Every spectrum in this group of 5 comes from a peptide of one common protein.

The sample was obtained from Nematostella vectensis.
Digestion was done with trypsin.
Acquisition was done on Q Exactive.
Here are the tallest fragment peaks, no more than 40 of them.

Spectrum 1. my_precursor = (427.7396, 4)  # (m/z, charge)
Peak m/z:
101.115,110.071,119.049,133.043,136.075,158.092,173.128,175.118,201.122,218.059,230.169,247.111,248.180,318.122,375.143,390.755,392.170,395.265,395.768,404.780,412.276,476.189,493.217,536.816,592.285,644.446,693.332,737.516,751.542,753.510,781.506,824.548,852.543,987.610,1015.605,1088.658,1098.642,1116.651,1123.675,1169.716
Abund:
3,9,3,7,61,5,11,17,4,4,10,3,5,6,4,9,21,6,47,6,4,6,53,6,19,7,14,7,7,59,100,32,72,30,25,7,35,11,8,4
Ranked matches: {"(tmt)-K(tmt)GHAYTVTGC(cam)R": 0.99}
Fragment ions: 175.118 = y1, 392.170 = y3, 493.217 = y4, 247.111 = y4^2+, 592.285 = y5, 693.332 = y6, 644.446 = b2, 781.506 = b3, 852.543 = b4, 1015.605 = b5, 1116.651 = b6, 158.092 = y1-NH3, 318.122 = y2-NH3, 375.143 = y3-NH3, 476.189 = y4-NH3, 1098.642 = b6-H2O, 753.510 = a3, 824.548 = a4, 987.610 = a5, 1088.658 = a6, 173.128 = internal-TV-CO, 201.122 = internal-TV, 218.059 = internal-GC(cam), 110.071 = imm(H), 133.043 = imm(C(cam)), 136.075 = imm(Y), 230.169 = cleaved tag

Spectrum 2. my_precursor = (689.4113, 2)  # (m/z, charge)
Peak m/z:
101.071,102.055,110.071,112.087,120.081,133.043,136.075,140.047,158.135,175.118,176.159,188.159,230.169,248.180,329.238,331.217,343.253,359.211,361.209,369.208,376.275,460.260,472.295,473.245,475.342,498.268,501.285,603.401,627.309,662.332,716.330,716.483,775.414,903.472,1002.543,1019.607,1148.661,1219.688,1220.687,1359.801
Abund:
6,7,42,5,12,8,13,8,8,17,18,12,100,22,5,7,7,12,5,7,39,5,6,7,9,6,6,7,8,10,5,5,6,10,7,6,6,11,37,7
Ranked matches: {"(tmt)-ETW(ox)LQVK(tmt)": 0.90}
Fragment ions: 376.275 = y1, 475.342 = y2, 603.401 = y3, 716.483 = y4, 1019.607 = y6, 359.211 = b1, 460.260 = b2, 662.332 = b3, 775.414 = b4, 903.472 = b5, 1002.543 = b6, 331.217 = a1, 101.071 = imm(Q), 102.055 = imm(E), 230.169 = cleaved tag

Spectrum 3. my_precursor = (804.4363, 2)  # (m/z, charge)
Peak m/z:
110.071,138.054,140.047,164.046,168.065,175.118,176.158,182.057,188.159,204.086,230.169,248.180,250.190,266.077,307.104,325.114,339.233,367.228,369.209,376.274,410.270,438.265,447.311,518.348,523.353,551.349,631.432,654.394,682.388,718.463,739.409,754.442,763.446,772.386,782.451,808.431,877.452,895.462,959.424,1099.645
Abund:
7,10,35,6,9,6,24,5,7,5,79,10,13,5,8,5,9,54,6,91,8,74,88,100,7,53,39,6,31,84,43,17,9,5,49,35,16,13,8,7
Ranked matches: {"(tmt)-HALMGC(triox)SIAAK(tmt)": 0.90}
Fragment ions: 376.274 = y1, 447.311 = y2, 518.348 = y3, 631.432 = y4, 718.463 = y5, 367.228 = b1, 438.265 = b2, 551.349 = b3, 682.388 = b4, 739.409 = b5, 959.424 = b7-H2O, 339.233 = a1, 410.270 = a2, 523.353 = a3, 654.394 = a4, 110.071 = imm(H), 230.169 = cleaved tag

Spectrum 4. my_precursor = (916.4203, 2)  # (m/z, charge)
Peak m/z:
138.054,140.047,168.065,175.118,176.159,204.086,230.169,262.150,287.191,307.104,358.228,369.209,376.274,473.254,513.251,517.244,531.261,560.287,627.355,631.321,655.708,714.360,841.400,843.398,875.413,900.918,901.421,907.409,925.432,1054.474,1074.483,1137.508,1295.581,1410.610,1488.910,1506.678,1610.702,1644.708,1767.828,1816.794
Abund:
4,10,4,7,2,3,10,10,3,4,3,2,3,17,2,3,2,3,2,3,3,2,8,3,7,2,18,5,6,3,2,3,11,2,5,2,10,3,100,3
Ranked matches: {"(tmt)-GADSAM(ox)EGSSVGFESR": 0.99}
Fragment ions: 175.118 = y1, 262.150 = y2, 925.432 = y9, 1054.474 = y10, 287.191 = b1, 358.228 = b2, 473.254 = b3, 560.287 = b4, 631.321 = b5, 1137.508 = y11-CH4SO, 1295.581 = y13-CH4SO, 1410.610 = y14-CH4SO, 714.360 = b6-CH4SO, 843.398 = b7-CH4SO, 1074.483 = b10-CH4SO, 1506.678 = b14-CH4SO, 230.169 = cleaved tag

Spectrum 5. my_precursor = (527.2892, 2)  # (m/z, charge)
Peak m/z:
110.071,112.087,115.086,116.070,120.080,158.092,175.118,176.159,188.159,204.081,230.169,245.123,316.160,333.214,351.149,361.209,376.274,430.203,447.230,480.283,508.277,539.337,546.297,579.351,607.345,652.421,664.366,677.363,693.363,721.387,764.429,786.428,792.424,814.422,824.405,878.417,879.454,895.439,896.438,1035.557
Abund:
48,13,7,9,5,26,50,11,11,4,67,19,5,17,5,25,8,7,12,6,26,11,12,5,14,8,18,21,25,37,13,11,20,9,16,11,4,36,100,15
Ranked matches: {"(tmt)-MFVGGASR": 0.99}
Fragment ions: 175.118 = y1, 447.230 = y5, 546.297 = y6, 693.363 = y7, 361.209 = b1, 508.277 = b2, 607.345 = b3, 664.366 = b4, 721.387 = b5, 792.424 = b6, 879.454 = b7, 158.092 = y1-NH3, 245.123 = y2-NH3, 316.160 = y3-NH3, 430.203 = y5-NH3, 333.214 = a1, 480.283 = a2, 579.351 = a3, 764.429 = a6, 112.087 = imm(R-NH3), 120.080 = imm(F), 230.169 = cleaved tag

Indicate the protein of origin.
Uncharacterized protein (NEMVEDRAFT_v1g243450, A7S7W7).

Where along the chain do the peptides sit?
MFVGGASR (56-63), HALMGCSIAAK (208-218), KGHAYTVTGCR (232-242), GADSAMEGSSVGFESR (322-337), ETWLQVK (576-582).

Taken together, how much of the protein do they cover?
They cover 53 of 678 residues (8%).